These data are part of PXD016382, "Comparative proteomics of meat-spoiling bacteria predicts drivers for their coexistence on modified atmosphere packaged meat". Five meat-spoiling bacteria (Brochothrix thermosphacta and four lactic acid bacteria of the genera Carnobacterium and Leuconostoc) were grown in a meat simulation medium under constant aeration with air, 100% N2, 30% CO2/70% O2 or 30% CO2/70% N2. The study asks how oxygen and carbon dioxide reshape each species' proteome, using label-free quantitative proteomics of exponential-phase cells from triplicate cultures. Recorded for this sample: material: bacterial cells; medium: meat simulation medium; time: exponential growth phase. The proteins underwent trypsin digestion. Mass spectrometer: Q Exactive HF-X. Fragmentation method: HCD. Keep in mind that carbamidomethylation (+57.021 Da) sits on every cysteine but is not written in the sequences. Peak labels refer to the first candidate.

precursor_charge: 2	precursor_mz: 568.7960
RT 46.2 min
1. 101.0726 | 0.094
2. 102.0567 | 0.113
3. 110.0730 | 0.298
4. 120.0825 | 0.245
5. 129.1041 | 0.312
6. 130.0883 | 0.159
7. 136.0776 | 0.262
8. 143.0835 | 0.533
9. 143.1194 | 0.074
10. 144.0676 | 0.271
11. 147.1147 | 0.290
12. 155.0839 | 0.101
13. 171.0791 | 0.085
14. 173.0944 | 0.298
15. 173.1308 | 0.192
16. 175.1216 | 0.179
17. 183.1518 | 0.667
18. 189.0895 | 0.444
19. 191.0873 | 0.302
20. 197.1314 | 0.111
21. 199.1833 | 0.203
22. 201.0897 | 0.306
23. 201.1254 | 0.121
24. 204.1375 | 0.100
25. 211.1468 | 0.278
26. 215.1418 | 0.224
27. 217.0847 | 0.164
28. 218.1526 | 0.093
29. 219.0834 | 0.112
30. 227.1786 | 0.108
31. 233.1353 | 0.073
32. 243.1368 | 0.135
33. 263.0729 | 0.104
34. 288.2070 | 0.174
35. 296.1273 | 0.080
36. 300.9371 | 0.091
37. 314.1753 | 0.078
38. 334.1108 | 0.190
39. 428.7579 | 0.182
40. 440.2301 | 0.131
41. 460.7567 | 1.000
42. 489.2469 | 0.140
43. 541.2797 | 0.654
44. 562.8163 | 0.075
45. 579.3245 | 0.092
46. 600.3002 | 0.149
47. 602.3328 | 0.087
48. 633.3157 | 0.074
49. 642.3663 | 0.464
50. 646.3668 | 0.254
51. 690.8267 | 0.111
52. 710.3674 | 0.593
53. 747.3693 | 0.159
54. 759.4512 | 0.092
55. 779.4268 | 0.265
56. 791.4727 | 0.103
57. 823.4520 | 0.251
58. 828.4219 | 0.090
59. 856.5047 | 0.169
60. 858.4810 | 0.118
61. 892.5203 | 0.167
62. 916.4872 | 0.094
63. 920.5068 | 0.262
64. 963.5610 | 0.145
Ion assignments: 147.1147 (y1 +K), 218.1526 (y2 +A), 579.3245 (y5 +M[Oxidation]LT), 710.3674 (y6 +M), 823.4520 (y7 +I), 920.5068 (y8 +P), 460.7567 (y8 2+), 217.0847 (b2 +DT), 129.1041 (y1-H2O), 130.0883 (y1-NH3), 201.1254 (y2-NH3), 646.3668 (y6-CH4SO), 759.4512 (y7-CH4SO), 856.5047 (y8-CH4SO), 428.7579 (y8-CH4SO 2+), 296.1273 (b3-H2O), 189.0895 (a2)
Peptide: DTPIMM[Oxidation]LTAK
Confidence: 98%
Other candidates: n/a
Modified residues: oxidation on M6
Molecular formula: C48H85N11O16S2
Monoisotopic mass: 1135.5617 Da
Error: +13.8 ppm
Share of listed intensity explained: 34%
Bond coverage: 6 of 9
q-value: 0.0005
From protein: Response regulator transcription factor (RAK27_17465, A0AAW9JV89)
Protein's organism: Carnobacterium maltaromaticum
Measured neutral mass: 1135.577 Da
Stretches of unproven order: D1-T2, M6-T8